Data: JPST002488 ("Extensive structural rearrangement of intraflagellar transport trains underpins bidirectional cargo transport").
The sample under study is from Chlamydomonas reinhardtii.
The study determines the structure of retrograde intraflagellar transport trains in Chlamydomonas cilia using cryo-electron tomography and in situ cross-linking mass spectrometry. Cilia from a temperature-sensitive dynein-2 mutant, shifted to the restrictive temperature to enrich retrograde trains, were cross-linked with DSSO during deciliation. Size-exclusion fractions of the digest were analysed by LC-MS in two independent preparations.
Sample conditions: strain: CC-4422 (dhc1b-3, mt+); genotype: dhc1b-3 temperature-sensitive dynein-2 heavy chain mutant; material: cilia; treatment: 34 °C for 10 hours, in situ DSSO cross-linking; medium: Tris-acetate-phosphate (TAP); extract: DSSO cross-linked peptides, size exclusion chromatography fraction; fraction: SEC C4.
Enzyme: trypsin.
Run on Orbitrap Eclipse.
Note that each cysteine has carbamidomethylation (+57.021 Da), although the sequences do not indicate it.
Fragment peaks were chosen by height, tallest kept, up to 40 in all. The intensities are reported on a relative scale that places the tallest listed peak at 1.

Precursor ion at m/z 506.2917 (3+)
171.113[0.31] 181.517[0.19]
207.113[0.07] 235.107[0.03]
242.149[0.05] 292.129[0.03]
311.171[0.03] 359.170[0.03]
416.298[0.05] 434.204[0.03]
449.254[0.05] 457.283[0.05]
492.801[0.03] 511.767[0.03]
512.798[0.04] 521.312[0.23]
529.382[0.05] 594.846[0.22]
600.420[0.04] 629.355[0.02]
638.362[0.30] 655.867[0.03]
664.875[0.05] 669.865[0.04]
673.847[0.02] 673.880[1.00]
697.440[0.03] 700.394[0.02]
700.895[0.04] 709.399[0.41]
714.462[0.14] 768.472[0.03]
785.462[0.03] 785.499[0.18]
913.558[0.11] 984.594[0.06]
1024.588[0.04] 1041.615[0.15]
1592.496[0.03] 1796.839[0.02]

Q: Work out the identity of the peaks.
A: 171.113 -> b(2); 207.113 -> int(SF-CO); 235.107 -> int(SF); 242.149 -> b(3); 292.129 -> int(SFG); 311.171 -> b(4)-H2O; 416.298 -> y(3); 457.283 -> y(8) 2+; 492.801 -> y(9) 2+; 512.798 -> y(10)-NH3 2+; 521.312 -> y(10) 2+; 529.382 -> y(4); 594.846 -> y(11) 2+; 600.420 -> y(5); 629.355 -> y(12)-H2O 2+; 638.362 -> y(12) 2+; 664.875 -> y(13)-H2O 2+; 673.880 -> y(13) 2+; 697.440 -> y(6)-NH3; 700.394 -> y(14)-H2O 2+; 700.895 -> y(14)-H2O 2+ isotope; 709.399 -> y(14) 2+; 714.462 -> y(6); 768.472 -> y(7)-NH3; 785.499 -> y(7); 913.558 -> y(8); 984.594 -> y(9); 1024.588 -> y(10)-NH3; 1041.615 -> y(10)

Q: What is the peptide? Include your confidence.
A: VAASFGAQANALLRK
Chance of being right: 0.99
Alternatives: -

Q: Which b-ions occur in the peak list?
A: b2 and b3.